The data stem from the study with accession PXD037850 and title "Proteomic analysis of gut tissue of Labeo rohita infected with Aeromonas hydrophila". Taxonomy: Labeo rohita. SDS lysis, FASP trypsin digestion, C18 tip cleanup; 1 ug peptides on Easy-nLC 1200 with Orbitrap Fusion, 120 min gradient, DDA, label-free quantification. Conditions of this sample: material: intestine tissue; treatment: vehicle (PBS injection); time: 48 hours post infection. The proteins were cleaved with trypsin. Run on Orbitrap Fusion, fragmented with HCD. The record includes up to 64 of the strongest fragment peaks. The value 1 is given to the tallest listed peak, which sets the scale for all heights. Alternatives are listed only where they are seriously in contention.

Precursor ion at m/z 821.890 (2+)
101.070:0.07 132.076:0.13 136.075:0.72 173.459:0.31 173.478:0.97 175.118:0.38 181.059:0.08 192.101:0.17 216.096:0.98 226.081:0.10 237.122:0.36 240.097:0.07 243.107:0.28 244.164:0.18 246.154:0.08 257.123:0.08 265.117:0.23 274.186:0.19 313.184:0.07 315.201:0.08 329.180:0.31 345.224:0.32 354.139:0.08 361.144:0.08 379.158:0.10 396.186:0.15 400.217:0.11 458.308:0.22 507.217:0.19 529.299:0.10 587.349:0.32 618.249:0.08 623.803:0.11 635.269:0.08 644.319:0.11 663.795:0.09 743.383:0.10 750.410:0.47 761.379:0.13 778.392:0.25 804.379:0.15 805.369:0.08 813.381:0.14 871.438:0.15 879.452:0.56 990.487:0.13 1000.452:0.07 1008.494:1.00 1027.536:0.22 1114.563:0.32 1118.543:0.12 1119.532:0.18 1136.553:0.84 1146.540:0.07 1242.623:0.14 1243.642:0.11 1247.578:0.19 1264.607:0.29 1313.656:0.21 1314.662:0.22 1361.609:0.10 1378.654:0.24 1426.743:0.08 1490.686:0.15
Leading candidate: YTNQQEEYELAVR [near certain]
Formula: C71H107N19O26
Calculated mass: 1641.7635 Da
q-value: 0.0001
Residues whose order the peaks leave open: Y1-T2
Peak annotations: y8 at 1008.494, y9 at 1136.553, immonium Y at 136.075, y7 at 879.452, y6 at 750.410, y1 at 175.118, a2 at 237.122, y3 at 345.224, y5 at 587.349, y10 at 1264.607, int(NQ) at 243.107, y11 at 1378.654, b2 at 265.117, y4 at 458.308, b4 at 507.217, y2 at 274.186, y10-NH3 at 1247.578, y9-NH3 at 1119.532, y8-H2O at 990.487, y9-H2O at 1118.543, y10-H2O^2 at 623.803, b3 at 379.158, b3-H2O at 361.144, b5 at 635.269, int(QQ) at 257.123, b5-NH3 at 618.249, immonium Q at 101.070
Probably co-isolated: SQIAQSGVQVDVDAPK, charge 2, m/z 821.43; its peaks: b2 at 216.096, y2 at 244.164, y3 at 315.201, b3 at 329.180, b4 at 400.217, y5 at 529.299, y6 at 644.319, y10 at 1027.536, y11 at 1114.563, y12 at 1242.623, y13 at 1313.656, y14 at 1426.743